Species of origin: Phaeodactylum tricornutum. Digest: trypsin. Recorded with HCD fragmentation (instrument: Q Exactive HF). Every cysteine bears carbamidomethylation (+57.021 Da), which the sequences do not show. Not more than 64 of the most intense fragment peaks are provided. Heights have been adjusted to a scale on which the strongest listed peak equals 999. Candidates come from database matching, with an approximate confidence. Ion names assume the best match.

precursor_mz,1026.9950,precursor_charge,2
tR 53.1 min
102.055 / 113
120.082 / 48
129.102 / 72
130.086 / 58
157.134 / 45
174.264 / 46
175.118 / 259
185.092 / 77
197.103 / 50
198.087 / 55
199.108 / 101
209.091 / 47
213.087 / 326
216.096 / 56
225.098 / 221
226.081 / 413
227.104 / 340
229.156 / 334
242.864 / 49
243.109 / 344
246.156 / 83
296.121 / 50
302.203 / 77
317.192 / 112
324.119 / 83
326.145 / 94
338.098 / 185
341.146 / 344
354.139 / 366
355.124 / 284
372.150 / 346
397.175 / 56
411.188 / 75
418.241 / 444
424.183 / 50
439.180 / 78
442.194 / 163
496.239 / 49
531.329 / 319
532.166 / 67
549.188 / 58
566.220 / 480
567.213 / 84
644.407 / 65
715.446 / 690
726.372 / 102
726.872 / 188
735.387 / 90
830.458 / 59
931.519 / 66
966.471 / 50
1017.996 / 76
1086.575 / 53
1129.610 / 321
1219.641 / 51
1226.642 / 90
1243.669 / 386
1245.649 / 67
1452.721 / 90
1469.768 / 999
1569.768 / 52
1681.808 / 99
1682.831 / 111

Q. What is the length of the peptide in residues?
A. Number of residues: 19.

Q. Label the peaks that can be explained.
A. 175.118: y(1) +R, 246.156: y(2) +A, 317.192: y(3) +A, 418.241: y(4) +T, 531.329: y(5) +I, 644.407: y(6) +I, 715.446: y(7) +A, 830.458: y(8) +D, 931.519: y(9) +T, 1129.610: y(11) +TP, 1243.669: y(12) +N, 1469.768: y(14) +PE, 735.387: y(14)^2, 1681.808: y(16) +PD, 243.109: b(2) +QN, 372.150: b(3) +E, 1226.642: y(12)-17, 1452.721: y(14)-17, 726.372: y(14)-18^2, 726.872: y(14)-17^2, 225.098: b(2)-18, 226.081: b(2)-17, 354.139: b(3)-18, 355.124: b(3)-17, 566.220: b(5)-18, 567.213: b(5)-17, 1017.996: prec-18^2, 185.092: int PD-28, 198.087: int NT-18, 199.108: int TP, 209.091: int EP-18, 213.087: int PD, 216.096: int NT, 227.104: int EP, 341.146: int NEP, 439.180: int EPDP, 442.194: int PENT, 102.055: immonium E

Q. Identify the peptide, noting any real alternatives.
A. {"QNEPDPENTPTDAIITAAR": 0.99}

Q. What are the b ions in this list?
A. b2 and b3.

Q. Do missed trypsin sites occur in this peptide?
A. None present.

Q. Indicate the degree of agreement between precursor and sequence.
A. Error -0.3 ppm vs. calculated m/z 1026.9953.